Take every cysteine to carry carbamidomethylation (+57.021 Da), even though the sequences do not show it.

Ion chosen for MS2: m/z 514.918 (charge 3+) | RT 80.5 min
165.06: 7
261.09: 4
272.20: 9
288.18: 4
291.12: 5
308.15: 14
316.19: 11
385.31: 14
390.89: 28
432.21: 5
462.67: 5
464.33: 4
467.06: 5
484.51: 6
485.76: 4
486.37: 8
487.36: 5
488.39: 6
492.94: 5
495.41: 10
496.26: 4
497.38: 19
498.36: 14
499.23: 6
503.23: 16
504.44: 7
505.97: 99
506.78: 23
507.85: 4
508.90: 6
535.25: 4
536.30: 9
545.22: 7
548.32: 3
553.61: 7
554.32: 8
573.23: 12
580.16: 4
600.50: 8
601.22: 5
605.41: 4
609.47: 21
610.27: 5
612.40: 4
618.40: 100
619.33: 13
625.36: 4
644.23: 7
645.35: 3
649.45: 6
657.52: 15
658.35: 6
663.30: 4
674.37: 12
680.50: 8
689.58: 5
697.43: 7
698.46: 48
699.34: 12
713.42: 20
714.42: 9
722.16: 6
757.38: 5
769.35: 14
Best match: FCEVWFTSPNKK
Chance of being right: 0.99
Alternative assignments: none close
Molecular formula: C72H103N17O19S
Monoisotopic mass: 1541.7337 Da
Matched intensity: 31%
Bonds covered: 6 of 11
Measured neutral mass: 1541.732 Da
Stretches of unproven order: E3-V4, W5-F6, P9-K12
Fragment ions:
mz,ion
308.15,b(2)+
486.37,y(4)+
495.41,y(8)-H2O++
536.30,b(4)+
573.23,y(5)+
609.47,y(10)-H2O++
618.40,y(10)++
674.37,y(6)+
698.46,y(11)++

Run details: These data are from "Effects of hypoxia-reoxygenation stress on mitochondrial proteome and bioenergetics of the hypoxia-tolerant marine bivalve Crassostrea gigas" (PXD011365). Sample from Magallana gigas. Experimental condition: material: gill mitochondria; extract: phosphoprotein-enriched mitochondrial proteins. enzyme=trypsin. Fragment ions were generated by CID. The fragment scans are low resolution (about ±0.5 m/z).